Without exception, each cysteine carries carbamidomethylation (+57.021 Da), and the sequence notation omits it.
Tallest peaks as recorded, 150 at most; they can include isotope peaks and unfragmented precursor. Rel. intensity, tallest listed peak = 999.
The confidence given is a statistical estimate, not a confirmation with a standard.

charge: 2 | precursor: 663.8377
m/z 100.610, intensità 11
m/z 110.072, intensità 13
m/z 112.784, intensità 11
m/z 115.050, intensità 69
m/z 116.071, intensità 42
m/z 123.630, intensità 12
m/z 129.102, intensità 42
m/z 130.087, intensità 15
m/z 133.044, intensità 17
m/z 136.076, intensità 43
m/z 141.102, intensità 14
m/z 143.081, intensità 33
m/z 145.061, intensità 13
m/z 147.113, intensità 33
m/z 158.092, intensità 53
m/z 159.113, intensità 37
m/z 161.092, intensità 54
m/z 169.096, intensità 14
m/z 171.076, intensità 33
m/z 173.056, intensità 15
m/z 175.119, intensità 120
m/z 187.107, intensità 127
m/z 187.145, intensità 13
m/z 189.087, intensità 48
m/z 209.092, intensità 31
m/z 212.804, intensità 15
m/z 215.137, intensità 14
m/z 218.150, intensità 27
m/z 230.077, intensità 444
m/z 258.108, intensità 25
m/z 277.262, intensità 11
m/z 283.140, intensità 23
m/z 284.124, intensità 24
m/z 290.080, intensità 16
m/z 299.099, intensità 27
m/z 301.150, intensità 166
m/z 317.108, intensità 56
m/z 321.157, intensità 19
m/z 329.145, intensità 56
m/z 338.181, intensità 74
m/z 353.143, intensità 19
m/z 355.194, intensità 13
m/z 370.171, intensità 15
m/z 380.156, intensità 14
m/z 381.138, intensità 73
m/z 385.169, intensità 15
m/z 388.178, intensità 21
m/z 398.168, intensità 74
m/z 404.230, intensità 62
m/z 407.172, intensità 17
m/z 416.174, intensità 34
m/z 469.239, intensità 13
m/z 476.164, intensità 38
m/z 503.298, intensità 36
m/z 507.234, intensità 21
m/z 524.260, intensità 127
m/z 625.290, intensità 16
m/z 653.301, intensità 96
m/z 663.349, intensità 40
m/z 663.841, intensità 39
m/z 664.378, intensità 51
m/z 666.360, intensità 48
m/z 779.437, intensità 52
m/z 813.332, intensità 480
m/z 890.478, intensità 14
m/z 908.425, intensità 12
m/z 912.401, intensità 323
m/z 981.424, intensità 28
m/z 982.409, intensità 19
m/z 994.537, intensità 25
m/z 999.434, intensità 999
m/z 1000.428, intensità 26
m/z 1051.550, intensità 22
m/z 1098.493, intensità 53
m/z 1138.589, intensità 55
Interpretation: STSGSQLYVWAK (high)
PTMs: none; Elemental formula: C60H91N15O19; Calculated monoisotopic mass: 1325.6616 Da; Explained intensity: 14%; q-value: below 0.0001; Protein: B-lymphocyte antigen CD19 (Cd19, P25918); Taxon: Mus musculus; Neutral mass: 1325.661 Da; Order not shown by the fragments: S1-T2, S5-Q6
Fragment assignments: y1-H2O at 129.102, y1-NH3 at 130.087, immonium Y at 136.076, y1 at 147.113, a2 at 161.092, b2-H2O at 171.076, b2 at 189.087, y2 at 218.150, b3-H2O at 258.108, y3 at 404.230, y4 at 503.298, precursor++ at 663.841, y5 at 666.360, y6 at 779.437, y7-NH3 at 890.478, y8 at 994.537, y9 at 1051.550, y10 at 1138.589
Further peaks fit a co-eluting peptide: GGDVSVCEWYR [z=2] - b2 at 115.050, y1 at 175.119, b3 at 230.077, b4 at 329.145, y2 at 338.181, b5 at 416.174, y3 at 524.260, y4 at 653.301, y5 at 813.332, y6 at 912.401, y7 at 999.434

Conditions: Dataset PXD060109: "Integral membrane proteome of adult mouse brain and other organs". The specimen is from Mus musculus. Sample details: genotype: wild type; material: spleen; extract: integral membrane fraction (carbonate-extracted); time: adult. Enzymatic digestion was performed using trypsin.